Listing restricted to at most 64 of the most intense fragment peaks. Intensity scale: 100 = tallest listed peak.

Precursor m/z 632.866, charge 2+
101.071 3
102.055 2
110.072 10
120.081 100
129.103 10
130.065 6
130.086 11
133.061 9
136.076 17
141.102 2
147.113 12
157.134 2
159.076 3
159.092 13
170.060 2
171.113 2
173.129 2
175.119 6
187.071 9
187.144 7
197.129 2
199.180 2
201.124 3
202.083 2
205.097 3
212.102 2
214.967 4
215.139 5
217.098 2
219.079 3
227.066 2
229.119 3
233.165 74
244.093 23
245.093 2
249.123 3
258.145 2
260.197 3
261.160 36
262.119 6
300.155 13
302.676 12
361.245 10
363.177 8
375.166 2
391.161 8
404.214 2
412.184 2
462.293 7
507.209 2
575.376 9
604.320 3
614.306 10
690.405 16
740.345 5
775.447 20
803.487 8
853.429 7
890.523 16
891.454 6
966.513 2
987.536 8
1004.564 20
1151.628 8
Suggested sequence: IFNSIDLTTLK
Est. probability: 99%
Modifications: none | Chemical formula: C58H97N13O18 | Intensity explained: 62% | Cleavages seen: 10 of 10
Marked peaks: 147.113 y1, 260.197 y2, 361.245 y3, 462.293 y4, 575.376 y5, 690.405 y6, 803.487 y7, 890.523 y8, 1004.564 y9, 1151.628 y10, 261.160 b2, 129.103 y1-H2O, 130.086 y1-NH3, 987.536 y9-NH3, 233.165 a2, 173.129 internal-SI-CO, 187.144 internal-LT-CO, 197.129 internal-LT-H2O, 201.124 internal-SI, 202.083 internal-NS, 215.139 internal-LT, 229.119 internal-ID, 262.119 internal-FN, 120.081 imm F

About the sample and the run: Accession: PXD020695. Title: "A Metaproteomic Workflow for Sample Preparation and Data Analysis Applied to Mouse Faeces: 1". Protease: trypsin. Recorded with HCD fragmentation (instrument: Q Exactive HF).